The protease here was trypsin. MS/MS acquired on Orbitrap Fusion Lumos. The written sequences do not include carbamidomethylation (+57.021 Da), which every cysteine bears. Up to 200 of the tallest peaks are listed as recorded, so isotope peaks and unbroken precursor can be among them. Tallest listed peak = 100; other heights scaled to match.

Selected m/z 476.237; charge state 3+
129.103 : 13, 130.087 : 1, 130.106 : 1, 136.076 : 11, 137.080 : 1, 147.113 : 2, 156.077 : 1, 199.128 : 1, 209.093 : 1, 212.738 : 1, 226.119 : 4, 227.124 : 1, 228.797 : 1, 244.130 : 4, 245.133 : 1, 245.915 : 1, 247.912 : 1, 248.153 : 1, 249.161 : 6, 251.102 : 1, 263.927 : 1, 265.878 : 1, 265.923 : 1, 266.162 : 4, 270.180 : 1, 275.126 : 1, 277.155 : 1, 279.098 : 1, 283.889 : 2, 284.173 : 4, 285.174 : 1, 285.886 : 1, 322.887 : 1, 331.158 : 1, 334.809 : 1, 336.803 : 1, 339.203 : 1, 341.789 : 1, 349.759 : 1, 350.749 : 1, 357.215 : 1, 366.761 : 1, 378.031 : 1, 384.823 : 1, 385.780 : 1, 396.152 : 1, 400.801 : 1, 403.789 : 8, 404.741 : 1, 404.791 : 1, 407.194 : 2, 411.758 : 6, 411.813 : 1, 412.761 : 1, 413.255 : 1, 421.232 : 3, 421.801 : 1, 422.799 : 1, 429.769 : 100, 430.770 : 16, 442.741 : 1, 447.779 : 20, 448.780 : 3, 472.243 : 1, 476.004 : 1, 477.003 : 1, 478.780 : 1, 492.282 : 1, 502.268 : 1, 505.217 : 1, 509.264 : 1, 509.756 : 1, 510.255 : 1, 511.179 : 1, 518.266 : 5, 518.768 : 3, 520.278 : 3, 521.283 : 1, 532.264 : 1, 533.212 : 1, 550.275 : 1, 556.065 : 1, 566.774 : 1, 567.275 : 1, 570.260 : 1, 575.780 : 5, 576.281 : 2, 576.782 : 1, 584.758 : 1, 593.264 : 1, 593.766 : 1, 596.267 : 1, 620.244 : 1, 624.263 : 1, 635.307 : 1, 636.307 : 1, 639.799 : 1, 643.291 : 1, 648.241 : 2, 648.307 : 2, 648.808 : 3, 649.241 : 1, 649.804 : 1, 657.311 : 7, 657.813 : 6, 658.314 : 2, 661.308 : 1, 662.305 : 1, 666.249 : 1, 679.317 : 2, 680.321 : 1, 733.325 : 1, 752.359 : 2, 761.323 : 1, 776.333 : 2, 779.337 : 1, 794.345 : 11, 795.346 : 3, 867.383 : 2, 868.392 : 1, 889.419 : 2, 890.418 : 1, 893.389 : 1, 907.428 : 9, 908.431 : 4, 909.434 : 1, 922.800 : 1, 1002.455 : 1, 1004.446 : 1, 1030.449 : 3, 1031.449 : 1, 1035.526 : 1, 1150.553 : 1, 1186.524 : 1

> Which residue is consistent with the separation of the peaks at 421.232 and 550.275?
Taking the difference yields 129.043, in agreement with glutamate (E), residue mass 129.043.

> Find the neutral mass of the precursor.
It is 1425.689 Da, since (m/z − 1.00728) × 3 gives that value.

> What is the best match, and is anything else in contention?
  IYDKIDEEHHK [very strong]

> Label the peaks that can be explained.
147.113 y1; 284.173 y2; 421.232 y3; 550.275 y4; 679.317 y5; 794.345 y6; 907.428 y7; 1035.526 y8; 518.266 y8^2; 1150.553 y9; 575.780 y9^2; 657.311 y10^2; 277.155 b2; 520.278 b4; 129.103 y1-18; 130.087 y1-17; 266.162 y2-18; 532.264 y4-18; 661.308 y5-18; 331.158 y5-18^2; 776.333 y6-18; 889.419 y7-18; 509.264 y8-18^2; 509.756 y8-17^2; 566.774 y9-18^2; 648.307 y10-18^2; 502.268 b4-18; 249.161 a2; 492.282 a4; 357.215 int(DKI); 396.152 int(EEH); 407.194 int(YDK); 472.243 int(DKID); 511.179 int(DEEH); 533.212 int(EEHH); 136.076 imm Y; 130.106 y1-18 M+1; 137.080 imm Y M+1; 285.174 y2 M+1; 510.255 y8-17^2 M+1; 518.768 y8^2 M+1; 521.283 b4 M+1; 567.275 y9-18^2 M+1; 576.281 y9^2 M+1; 576.782 y9^2 M+2; 648.808 y10-18^2 M+1; 657.813 y10^2 M+1; 658.314 y10^2 M+2; 680.321 y5 M+1; 795.346 y6 M+1; 890.418 y7-18 M+1; 908.431 y7 M+1; 909.434 y7 M+2

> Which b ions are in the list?
b2 and b4.